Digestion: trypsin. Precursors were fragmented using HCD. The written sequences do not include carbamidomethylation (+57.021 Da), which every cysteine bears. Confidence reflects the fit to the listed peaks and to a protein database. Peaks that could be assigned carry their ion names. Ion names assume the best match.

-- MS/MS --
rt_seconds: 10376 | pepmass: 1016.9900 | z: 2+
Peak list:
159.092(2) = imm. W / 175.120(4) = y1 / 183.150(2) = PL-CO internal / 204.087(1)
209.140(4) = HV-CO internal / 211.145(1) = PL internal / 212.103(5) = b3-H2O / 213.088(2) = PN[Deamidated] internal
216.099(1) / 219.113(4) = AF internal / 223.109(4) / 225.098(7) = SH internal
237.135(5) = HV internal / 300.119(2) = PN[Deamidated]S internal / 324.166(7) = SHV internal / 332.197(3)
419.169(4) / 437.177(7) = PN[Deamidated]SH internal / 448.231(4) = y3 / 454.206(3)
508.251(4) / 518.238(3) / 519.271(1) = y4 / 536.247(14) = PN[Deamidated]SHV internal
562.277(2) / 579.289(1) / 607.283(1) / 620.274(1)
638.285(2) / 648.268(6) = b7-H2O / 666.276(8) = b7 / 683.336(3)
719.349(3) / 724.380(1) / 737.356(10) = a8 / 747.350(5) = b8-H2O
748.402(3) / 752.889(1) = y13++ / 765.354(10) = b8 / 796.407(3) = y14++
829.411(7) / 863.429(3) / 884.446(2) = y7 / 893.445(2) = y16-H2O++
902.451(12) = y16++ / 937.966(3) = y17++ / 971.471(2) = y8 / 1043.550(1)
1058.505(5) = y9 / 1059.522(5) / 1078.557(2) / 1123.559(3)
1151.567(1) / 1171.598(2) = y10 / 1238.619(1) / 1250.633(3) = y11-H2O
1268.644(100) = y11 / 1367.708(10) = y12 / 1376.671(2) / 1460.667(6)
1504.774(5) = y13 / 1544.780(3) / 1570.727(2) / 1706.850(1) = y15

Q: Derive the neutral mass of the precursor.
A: Neutral mass: 2031.965 Da; formula: (m/z − 1.00728) × 2.

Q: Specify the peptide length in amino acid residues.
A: The peptide has 19 residues.

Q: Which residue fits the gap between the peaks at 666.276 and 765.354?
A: The peaks are 99.078 apart, matching valine (V) with residue mass 99.068.

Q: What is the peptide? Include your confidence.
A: ASAPN[Deamidated]SHVPLSSAFFASWR, probability 90%

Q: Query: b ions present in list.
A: b7 and b8.